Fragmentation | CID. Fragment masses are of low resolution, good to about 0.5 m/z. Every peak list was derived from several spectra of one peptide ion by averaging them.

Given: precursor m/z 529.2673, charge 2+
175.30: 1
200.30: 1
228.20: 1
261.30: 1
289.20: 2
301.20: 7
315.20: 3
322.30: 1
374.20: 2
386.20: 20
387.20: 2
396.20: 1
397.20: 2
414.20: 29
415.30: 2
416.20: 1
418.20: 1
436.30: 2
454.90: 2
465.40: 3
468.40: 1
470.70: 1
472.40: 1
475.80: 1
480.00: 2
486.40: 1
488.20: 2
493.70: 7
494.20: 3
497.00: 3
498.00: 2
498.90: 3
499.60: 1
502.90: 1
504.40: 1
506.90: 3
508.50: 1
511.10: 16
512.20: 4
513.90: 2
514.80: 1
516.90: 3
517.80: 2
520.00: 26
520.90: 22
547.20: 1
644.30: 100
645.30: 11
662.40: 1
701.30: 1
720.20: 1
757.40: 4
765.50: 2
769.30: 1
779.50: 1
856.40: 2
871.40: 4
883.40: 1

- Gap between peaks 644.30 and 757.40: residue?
  Here the gap is 113.10, a match for leucine or isoleucine (L/I) with its residue mass of 113.08.

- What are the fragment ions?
  y5	644.30
y6	757.40
y7	871.40
b3	301.20
b4	414.20
b5	511.10
b4-NH3	397.20
b5-NH3	494.20
a4	386.20
p-H2O^2	520.00
b4 M+1	415.30
b5 M+1	512.20
y5 M+1	645.30

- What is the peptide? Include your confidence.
    VSNIPEENR	secure

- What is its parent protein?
  tRNA-dihydrouridine(47) synthase [NAD(P)(+)] (dus3, Q9UTH9), residues 169 to 177.